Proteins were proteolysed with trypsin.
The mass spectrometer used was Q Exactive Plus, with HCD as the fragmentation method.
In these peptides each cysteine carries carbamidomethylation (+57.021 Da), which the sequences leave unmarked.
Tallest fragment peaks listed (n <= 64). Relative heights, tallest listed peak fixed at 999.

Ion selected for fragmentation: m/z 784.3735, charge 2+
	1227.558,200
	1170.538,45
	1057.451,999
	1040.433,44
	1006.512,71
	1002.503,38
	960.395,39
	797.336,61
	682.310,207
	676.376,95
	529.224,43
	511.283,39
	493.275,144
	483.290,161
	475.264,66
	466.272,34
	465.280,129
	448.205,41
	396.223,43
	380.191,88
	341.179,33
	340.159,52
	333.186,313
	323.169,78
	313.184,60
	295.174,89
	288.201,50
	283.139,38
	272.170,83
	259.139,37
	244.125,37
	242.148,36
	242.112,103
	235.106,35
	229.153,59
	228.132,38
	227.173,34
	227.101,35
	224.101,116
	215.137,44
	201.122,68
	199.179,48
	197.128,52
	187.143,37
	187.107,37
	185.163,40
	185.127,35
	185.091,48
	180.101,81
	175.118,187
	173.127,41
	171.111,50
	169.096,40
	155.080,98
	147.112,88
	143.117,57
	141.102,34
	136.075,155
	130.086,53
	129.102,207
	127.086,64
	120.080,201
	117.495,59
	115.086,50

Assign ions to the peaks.
y1 +R = 175.118 | y3 +GT = 333.186 | y6 +FSD = 682.310 | y7 +D = 797.336 | y8 +Y = 960.395 | y9 +P = 1057.451 | y9 2+ = 529.224 | y10 +I = 1170.538 | y11 +G = 1227.558 | b2 +GP = 155.080 | b3 +S = 242.112 | b4 +V = 341.179 | b6 +GI = 511.283 | y2-NH3 = 259.139 | y9-NH3 = 1040.433 | b3-H2O = 224.101 | b4-H2O = 323.169 | b5-H2O = 380.191 | b6-H2O = 493.275 | a2 = 127.086 | a4 = 313.184 | a6 = 483.290 | int GI-CO = 143.117 | int SV-H2O = 169.096 | int GI = 171.111 | int PS = 185.091 | int SV = 187.107 | int FS = 235.106 | int SVG = 244.125 | immonium F = 120.080 | immonium Y = 136.075

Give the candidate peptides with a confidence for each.
GPSVGIPYDFSDGTR
Confidence in the match: 0.99

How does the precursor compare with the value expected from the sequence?
The mass error is +0.6 ppm, as the calculated m/z is 784.3730.

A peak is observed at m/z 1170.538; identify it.
m/z 1170.538 is y10: the last 10 residues (IPYDFSDGTR), charge 1+.